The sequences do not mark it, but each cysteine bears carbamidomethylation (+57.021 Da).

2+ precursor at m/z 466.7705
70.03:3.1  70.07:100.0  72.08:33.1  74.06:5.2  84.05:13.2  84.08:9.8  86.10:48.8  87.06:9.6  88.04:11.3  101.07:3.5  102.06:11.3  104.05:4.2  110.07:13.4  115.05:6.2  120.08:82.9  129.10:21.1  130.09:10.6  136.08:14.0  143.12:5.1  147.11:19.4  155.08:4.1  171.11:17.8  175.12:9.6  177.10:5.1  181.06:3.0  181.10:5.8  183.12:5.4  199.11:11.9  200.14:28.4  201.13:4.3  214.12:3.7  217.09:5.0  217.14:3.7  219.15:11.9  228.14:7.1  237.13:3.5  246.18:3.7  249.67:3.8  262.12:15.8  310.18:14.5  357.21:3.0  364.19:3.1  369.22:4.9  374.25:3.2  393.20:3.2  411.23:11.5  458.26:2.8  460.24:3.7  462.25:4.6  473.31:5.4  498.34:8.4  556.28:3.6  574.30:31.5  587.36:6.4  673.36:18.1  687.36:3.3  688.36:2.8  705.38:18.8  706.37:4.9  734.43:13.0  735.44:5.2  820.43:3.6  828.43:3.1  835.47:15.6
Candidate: PTFNVQVK - high, 90%
PTMs: none
Elemental formula: C43H69N11O12
Observed mass: 931.526 Da
Residues the ladder does not order: none
Ion assignments: imm P = 70.07, imm V = 72.08, imm T = 74.06, imm Q-NH3 = 84.05, imm K-NH3 = 84.08, imm N = 87.06, imm Q = 101.07, imm F = 120.08, y1-H2O = 129.10, y1-NH3 = 130.09, y1 = 147.11, a2 = 171.11, b2-H2O = 181.10, b2 = 199.11, internal VQ-CO = 200.14, internal NV = 214.12, internal VQ = 228.14, y2 = 246.18, internal FN = 262.12, y3-NH3 = 357.21, y3 = 374.25, parent-NH3++ = 458.26, y4 = 473.31, y5 = 587.36, b6 = 687.36, y6 = 734.43, y7 = 835.47

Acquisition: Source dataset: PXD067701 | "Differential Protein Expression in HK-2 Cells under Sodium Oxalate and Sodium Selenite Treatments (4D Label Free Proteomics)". The sample derives from Homo sapiens. The sample: strain: HK-2; material: cells; treatment: sodium oxalate. Protease for the digest: trypsin. MS/MS on Q Exactive, fragmentation by HCD.